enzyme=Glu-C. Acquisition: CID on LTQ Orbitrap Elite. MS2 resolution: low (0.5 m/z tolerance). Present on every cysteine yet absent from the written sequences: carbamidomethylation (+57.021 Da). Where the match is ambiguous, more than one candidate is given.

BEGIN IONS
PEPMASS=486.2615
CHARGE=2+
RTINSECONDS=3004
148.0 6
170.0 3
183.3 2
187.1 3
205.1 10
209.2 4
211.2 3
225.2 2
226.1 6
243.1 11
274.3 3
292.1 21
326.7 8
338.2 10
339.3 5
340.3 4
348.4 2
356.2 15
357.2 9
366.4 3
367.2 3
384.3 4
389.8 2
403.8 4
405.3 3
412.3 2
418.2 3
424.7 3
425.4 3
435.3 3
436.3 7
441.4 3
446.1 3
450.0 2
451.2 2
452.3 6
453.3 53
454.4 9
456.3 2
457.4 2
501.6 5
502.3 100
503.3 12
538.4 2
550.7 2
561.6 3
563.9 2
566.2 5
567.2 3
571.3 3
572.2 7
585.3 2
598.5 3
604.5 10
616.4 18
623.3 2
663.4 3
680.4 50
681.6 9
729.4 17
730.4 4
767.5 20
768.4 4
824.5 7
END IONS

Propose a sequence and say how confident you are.
NKINPISGE
Estimated confidence: 99%

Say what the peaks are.
148.0 (y1+), 205.1 (y2+), 292.1 (y3+), 502.3 (y5+), 616.4 (y6+), 729.4 (y7+), 243.1 (b2+), 356.2 (b3+), 680.4 (b6+), 767.5 (b7+), 824.5 (b8+), 187.1 (y2-H2O+), 225.2 (b2-H2O+), 226.1 (b2-NH3+), 338.2 (b3-H2O+), 452.3 (b4-H2O+), 453.3 (b4-NH3+), 663.4 (b6-NH3+), 454.4 (b4-NH3+ M+1), 503.3 (y5+ M+1), 681.6 (b6+ M+1), 730.4 (y7+ M+1), 768.4 (b7+ M+1)